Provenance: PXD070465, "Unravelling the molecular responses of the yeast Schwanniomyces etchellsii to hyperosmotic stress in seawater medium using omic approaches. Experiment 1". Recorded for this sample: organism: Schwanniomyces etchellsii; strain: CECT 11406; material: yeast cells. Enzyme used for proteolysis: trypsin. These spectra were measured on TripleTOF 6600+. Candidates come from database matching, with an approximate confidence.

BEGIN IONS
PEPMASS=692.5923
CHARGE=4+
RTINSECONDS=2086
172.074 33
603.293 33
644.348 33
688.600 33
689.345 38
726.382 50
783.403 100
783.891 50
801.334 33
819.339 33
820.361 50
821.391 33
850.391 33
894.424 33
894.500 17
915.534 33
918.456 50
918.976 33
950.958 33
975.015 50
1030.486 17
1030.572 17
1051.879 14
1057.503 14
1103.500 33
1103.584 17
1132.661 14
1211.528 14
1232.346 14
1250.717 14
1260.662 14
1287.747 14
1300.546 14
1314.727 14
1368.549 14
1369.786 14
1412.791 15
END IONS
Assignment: DKMDDTLIGNVDYSLGDLLQKEER 90%
Modifications: none; Molecular formula: C117H191N31O44S; Intensity explained: 39%; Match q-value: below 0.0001; Precursor neutral mass: 2766.340 Da; Residues the ladder does not order: D1-L7, G9-N10, D12-Y13, S14-G16, Q20-R24
Explained peaks:
644.348	y11++
689.345	y5
783.403	y13++
801.334	b7-H2O
819.339	b7
915.534	y7
918.456	y16++
975.015	y17++
1030.572	y8
1103.500	b10